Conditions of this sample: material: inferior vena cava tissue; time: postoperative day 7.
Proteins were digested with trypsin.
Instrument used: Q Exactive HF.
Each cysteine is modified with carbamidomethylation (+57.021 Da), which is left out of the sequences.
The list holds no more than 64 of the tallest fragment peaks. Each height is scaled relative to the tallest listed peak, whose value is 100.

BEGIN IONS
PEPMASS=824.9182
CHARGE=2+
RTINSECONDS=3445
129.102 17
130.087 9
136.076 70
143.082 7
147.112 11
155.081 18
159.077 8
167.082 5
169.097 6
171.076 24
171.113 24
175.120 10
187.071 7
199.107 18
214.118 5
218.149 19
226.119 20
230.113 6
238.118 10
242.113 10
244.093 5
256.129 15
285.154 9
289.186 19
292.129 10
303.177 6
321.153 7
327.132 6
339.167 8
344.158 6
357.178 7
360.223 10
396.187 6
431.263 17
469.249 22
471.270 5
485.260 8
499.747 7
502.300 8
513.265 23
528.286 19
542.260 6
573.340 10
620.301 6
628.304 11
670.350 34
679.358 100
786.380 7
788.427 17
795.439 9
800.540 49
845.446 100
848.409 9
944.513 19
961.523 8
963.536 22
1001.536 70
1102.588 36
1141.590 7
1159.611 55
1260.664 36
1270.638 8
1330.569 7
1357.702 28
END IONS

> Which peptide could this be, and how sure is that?
AGYPTGTGVGSQAAAAAAK (very high)

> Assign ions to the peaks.
679.358 → y(16)++
845.446 → y(10)
136.076 → immonium Y
1001.536 → y(12)
1159.611 → y(14)
1102.588 → y(13)
1260.664 → y(15)
670.350 → y(16)-H2O++
1357.702 → y(16)
171.113 → internal PT-CO
513.265 → internal PTGTGV
944.513 → y(11)
218.149 → y(2)
289.186 → y(3)
199.107 → internal PT
788.427 → y(9)
129.102 → y(1)-H2O
431.263 → y(5)
256.129 → internal PTG
147.112 → y(1)
360.223 → y(4)
238.118 → internal PTG-H2O
292.129 → b(3)
573.340 → y(7)
285.154 → internal AAAA
130.087 → y(1)-NH3
502.300 → y(6)
159.077 → internal TG
1141.590 → y(14)-H2O
357.178 → internal PTGT
786.380 → b(9)-H2O
143.082 → internal AA
344.158 → internal GSQA
214.118 → internal GVG

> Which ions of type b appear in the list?
b3.

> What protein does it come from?
Elastin (Eln, P54320), residues 300 to 318 (not unique: other genes encoding it, 1).